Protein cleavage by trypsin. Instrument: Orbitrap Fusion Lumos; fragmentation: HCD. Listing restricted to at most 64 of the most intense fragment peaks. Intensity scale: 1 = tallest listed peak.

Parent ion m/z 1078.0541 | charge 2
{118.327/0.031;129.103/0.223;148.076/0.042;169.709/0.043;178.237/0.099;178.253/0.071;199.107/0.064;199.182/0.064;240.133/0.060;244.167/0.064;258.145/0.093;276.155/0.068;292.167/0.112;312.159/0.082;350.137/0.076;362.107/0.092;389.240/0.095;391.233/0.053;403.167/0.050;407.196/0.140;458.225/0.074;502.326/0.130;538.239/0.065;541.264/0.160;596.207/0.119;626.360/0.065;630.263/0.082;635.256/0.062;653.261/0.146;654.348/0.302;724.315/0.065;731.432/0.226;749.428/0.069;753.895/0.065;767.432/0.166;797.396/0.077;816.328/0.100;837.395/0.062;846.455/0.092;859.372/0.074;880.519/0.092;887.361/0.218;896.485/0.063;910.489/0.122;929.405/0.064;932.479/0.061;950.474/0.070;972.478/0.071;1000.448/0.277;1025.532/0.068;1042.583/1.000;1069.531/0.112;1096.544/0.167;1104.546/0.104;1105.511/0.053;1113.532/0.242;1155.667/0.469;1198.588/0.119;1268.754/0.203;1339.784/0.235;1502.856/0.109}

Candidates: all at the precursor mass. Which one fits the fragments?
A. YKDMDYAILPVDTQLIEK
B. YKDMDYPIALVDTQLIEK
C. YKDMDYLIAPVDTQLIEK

A
Compare the matched b and y ions: 19 for A, 13 for B and 16 for C.

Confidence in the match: confident, 99%
Peak identities: y1-18 (129.103) | y2-18 (258.145) | y2 (276.155) | b2 (292.167) | internal PVD (312.159) | internal DYA (350.137) | y3 (389.240) | b3 (407.196) | internal DTQL (458.225) | y4 (502.326) | b4 (538.239) | internal PVDTQ (541.264) | y11-17^2+ (626.360) | b5-18 (635.256) | b5 (653.261) | internal PVDTQL (654.348) | y6 (731.432) | b6 (816.328) | y7 (846.455) | a7 (859.372) | b7 (887.361) | y16^2+ (932.479) | b8 (1000.448) | y9 (1042.583) | b9 (1113.532) | y10 (1155.667) | y11 (1268.754) | y12 (1339.784) | y13 (1502.856)